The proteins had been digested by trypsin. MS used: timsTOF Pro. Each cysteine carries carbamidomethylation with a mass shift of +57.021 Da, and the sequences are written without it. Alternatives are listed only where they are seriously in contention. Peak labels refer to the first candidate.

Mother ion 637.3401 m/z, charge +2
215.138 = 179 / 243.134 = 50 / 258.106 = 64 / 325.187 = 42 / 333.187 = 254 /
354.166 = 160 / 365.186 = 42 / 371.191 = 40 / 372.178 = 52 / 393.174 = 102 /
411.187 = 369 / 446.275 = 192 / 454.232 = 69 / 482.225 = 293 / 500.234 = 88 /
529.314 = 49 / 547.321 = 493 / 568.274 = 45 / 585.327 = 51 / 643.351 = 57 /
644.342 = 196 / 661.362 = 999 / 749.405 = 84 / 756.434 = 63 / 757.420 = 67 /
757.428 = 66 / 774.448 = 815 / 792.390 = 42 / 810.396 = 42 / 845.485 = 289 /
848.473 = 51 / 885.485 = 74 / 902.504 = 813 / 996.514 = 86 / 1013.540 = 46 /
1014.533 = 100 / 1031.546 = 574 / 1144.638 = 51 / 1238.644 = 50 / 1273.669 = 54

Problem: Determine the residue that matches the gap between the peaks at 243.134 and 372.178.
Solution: The difference is 129.044, which corresponds to glutamate (E), residue mass 129.043.

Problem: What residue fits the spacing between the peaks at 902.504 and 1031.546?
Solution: The two peaks differ by 129.042; this matches glutamate (E), residue mass 129.043.

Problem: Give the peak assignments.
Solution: y3 +SAR 333.187 | y4 +L 446.275 | y5 +T 547.321 | y6 +N 661.362 | y7 +L 774.448 | y8 +A 845.485 | y9 +G 902.504 | y10 +E 1031.546 | y11 +L 1144.638 | b2 +EL 243.134 | b3 +E 372.178 | b5 +GA 500.234 | y5-H2O 529.314 | y6-H2O 643.351 | y6-NH3 644.342 | y7-H2O 756.434 | y7-NH3 757.420 | y9-NH3 885.485 | y10-H2O 1013.540 | y10-NH3 1014.533 | b3-H2O 354.166 | b4-H2O 411.187 | b5-H2O 482.225 | b8-H2O 810.396 | a2 215.138 | parent 1273.669 | int. EGA 258.106 | int. LEGA 371.191

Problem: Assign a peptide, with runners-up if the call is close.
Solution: ELEGALNTLSAR
Assignment confidence: high, 99%